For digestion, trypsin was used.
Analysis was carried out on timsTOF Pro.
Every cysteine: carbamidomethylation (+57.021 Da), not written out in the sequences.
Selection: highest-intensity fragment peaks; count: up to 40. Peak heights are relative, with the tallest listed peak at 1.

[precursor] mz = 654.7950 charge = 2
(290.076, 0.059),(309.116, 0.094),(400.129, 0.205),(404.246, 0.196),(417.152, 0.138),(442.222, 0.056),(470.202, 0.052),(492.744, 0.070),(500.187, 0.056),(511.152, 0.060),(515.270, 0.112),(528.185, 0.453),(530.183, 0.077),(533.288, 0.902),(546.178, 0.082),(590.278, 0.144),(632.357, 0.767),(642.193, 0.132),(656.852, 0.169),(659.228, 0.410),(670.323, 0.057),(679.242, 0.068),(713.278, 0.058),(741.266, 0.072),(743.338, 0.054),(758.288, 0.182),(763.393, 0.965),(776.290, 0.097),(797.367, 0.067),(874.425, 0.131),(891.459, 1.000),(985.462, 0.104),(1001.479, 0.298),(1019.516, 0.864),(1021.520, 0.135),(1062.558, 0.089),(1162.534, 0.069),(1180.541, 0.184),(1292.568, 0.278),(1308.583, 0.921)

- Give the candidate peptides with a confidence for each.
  {"ECQQMVESLGK": 0.99}

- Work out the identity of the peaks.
  y4: 404.246
y5: 533.288
y6: 632.357
y7: 763.393
y8: 891.459
y9: 1019.516
y10++: 590.278
b2: 290.076
b6: 776.290
y5-H2O: 515.270
y8-NH3: 874.425
y10-NH3: 1162.534
b3-H2O: 400.129
b4-H2O: 528.185
b5-H2O: 659.228
b6-H2O: 758.288
parent: 1308.583
int CQQ: 417.152

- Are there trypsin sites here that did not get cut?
  No missed sites.

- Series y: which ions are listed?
  y4, y5, y6, y7, y8, y9 and y10.